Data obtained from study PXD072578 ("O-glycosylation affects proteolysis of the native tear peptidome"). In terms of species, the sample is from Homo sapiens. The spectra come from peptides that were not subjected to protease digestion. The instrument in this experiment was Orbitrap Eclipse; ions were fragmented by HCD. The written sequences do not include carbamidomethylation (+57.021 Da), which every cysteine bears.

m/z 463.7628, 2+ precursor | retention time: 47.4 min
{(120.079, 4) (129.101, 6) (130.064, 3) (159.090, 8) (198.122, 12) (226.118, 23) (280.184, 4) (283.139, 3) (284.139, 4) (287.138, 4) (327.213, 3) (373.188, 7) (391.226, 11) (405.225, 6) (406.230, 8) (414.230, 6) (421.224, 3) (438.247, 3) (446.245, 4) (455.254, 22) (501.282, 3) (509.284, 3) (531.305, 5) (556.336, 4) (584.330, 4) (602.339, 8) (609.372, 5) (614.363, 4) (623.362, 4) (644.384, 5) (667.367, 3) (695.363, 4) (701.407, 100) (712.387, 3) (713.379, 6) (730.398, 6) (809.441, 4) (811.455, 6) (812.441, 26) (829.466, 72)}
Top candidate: PQGIRAWV (99%)
Elemental formula: C43H67N13O10
Mass error: -2.5 ppm
Intensity explained: 70%
Protein match: Lysozyme C (LYZ, P61626)
Precursor neutral mass: 925.511 Da
Ions assigned:
159.090 → imm W
198.122 → a2
226.118 → b2
283.139 → b3
327.213 → GIR internal
405.225 → b7++
455.254 → prec-NH3++
531.305 → y4
623.362 → b6
644.384 → y5
701.407 → y6
809.441 → b7
812.441 → y7-NH3
829.466 → y7